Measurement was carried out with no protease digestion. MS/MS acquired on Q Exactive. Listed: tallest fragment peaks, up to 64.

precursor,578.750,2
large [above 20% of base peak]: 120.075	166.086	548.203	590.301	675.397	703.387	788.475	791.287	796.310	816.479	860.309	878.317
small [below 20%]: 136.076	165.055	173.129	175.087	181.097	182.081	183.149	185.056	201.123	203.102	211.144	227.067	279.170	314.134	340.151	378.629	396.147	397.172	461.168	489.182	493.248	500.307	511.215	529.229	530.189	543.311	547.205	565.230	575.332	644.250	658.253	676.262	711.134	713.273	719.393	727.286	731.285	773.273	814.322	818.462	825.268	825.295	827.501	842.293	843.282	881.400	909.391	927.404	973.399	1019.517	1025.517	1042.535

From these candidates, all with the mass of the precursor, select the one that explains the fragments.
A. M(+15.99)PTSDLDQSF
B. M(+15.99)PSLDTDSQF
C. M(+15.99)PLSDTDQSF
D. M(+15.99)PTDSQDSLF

Option D: M(+15.99)PTDSQDSLF. Matches (b and y ions) = 2 for A, 1 for B, 1 for C and 7 for D.

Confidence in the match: 98%
Peak annotations:
- 166.086: y1
- 173.129: internal-SL-CO
- 181.097: b2-CH4SO
- 201.123: internal-SL
- 279.170: y2
- 314.134: internal-PTD
- 397.172: b4-CH4SO
- 461.168: b4
- 530.189: b5-H2O
- 548.203: b5
- 644.250: internal-PTDSQD
- 658.253: b6-H2O
- 676.262: b6
- 727.286: b7-CH4SO
- 773.273: b7-H2O
- 791.287: b7
- 814.322: b8-CH4SO
- 860.309: b8-H2O
- 878.317: b8
- 927.404: b9-CH4SO
- 973.399: b9-H2O